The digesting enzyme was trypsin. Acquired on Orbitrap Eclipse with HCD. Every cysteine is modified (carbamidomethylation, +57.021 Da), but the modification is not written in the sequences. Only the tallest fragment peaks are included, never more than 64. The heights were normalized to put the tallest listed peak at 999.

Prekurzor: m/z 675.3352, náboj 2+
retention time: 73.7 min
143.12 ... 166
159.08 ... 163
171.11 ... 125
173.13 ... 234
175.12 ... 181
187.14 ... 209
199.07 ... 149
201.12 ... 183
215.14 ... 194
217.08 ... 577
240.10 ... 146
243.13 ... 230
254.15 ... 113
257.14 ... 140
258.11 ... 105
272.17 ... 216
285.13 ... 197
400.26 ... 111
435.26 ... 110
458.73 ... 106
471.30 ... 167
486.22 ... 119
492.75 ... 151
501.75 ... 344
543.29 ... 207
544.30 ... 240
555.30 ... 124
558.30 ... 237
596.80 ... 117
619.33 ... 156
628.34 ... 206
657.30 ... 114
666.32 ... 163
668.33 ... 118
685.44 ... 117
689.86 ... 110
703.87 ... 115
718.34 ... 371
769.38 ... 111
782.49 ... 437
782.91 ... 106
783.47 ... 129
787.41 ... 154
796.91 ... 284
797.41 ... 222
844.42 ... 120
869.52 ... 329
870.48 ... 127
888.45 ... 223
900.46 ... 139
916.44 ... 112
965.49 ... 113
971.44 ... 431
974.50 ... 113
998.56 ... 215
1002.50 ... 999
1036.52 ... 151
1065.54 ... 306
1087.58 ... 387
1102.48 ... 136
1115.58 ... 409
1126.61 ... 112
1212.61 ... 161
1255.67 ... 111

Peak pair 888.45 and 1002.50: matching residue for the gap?
Peak-to-peak difference 114.05; matches asparagine (N), residue mass 114.04.

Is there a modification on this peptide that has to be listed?
No, nothing to report.

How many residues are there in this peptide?
The peptide has 12 residues.

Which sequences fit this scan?
ASLDRPFTNLES
Probability correct: 0.99

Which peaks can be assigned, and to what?
- b(2) +AS, 159.08
- b(5) +LDR, 543.29
- b(7) +PF, 787.41
- b(8) +T, 888.45
- b(9) +N, 1002.50
- b(9) 2+, 501.75
- b(10) +L, 1115.58
- b(10) 2+, 558.30
- y(2)-H2O, 217.08
- b(3)-H2O, 254.15
- b(9)-H2O 2+, 492.75
- a(9), 974.50
- a(10), 1087.58

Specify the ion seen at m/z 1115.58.
Identity of m/z 1115.58: b(10) - the first 10 residues (ASLDRPFTNL), charge 1+.

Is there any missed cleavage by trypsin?
No missed cleavages.